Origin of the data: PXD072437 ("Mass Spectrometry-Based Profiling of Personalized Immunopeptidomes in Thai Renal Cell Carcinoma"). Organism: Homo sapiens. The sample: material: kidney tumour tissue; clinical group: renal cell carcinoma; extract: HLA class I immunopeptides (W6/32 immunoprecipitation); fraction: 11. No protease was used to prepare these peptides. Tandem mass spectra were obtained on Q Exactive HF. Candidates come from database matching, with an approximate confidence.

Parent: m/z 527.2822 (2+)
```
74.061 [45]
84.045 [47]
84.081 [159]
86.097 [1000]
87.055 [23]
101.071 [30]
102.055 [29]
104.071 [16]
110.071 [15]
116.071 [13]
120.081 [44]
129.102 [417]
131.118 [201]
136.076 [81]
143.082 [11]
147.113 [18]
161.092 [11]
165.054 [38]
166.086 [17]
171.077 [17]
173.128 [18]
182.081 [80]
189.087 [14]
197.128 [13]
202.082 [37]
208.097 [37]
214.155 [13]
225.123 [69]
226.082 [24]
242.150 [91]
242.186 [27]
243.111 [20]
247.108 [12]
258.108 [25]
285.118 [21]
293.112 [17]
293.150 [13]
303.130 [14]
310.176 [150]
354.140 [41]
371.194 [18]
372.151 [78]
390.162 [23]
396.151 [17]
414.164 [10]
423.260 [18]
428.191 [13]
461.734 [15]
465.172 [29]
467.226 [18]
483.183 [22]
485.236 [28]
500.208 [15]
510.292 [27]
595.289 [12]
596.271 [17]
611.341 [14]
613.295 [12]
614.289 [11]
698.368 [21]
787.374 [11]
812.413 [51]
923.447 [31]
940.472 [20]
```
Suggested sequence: IQNSTSIKY
Estimated confidence: 99%
PTMs: none
Theoretical neutral mass: 1052.5502 Da
Error: -0.4 ppm
Intensity explained: 63%
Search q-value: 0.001
From protein: Cullin-4B (CUL4B, Q13620)
Organism: Homo sapiens
Measured neutral mass: 1052.550 Da
Stretches of unproven order: none
Assigned peaks: 182.081 y1, 310.176 y2, 423.260 y3, 510.292 y4, 611.341 y5, 698.368 y6, 812.413 y7, 940.472 y8, 242.150 b2, 293.150 y2-NH3, 923.447 y8-NH3, 461.734 y8-H2O²⁺, 225.123 b2-NH3, 613.295 b6-H2O, 214.155 a2, 161.092 int(ST-CO), 171.077 int(ST-H2O), 189.087 int(ST), 202.082 int(NS), 242.186 int(IK), 243.111 int(QN), 285.118 int(NST-H2O), 303.130 int(NST), 390.162 int(NSTS), 74.061 imm T, 84.045 imm Q-NH3, 84.081 imm K-NH3, 86.097 imm L/I, 87.055 imm N, 101.071 imm Q, 136.076 imm Y